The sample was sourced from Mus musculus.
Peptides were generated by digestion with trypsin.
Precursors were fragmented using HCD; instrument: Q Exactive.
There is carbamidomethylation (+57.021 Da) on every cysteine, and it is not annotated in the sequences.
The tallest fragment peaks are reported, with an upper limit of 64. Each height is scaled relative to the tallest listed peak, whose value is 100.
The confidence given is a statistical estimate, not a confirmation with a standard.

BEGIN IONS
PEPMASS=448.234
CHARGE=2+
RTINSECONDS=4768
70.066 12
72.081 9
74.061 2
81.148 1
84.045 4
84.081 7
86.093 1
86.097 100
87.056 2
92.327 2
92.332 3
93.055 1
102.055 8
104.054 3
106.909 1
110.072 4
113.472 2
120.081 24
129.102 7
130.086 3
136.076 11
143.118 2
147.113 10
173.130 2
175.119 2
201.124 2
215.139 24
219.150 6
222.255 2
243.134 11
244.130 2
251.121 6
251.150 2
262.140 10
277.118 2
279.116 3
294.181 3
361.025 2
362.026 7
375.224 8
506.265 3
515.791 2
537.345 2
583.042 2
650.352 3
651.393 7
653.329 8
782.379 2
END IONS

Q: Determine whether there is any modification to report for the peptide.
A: None to report.

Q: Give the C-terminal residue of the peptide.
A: Lysine, symbol K.

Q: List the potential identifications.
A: {"LEFMLDK": 0.99}

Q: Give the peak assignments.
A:
m/z 84.05: imm(E-H2O)
m/z 84.08: imm(K-NH3)
m/z 86.10: imm(L/I)
m/z 102.06: imm(E)
m/z 104.05: imm(M)
m/z 120.08: imm(F)
m/z 129.10: y1-H2O
m/z 130.09: y1-NH3
m/z 147.11: y1
m/z 215.14: a2
m/z 243.13: b2
m/z 244.13: y2-H2O
m/z 251.12: internal FM-CO
m/z 262.14: y2
m/z 277.12: internal EF
m/z 279.12: internal FM
m/z 375.22: y3
m/z 506.27: y4
m/z 653.33: y5
m/z 782.38: y6

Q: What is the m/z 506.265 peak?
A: The signal at m/z 506.265 is annotated y4: the last 4 residues (MLDK), charge 1+.

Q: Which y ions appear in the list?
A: y1, y2, y3, y4, y5 and y6.

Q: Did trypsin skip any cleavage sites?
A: Missed sites: 0.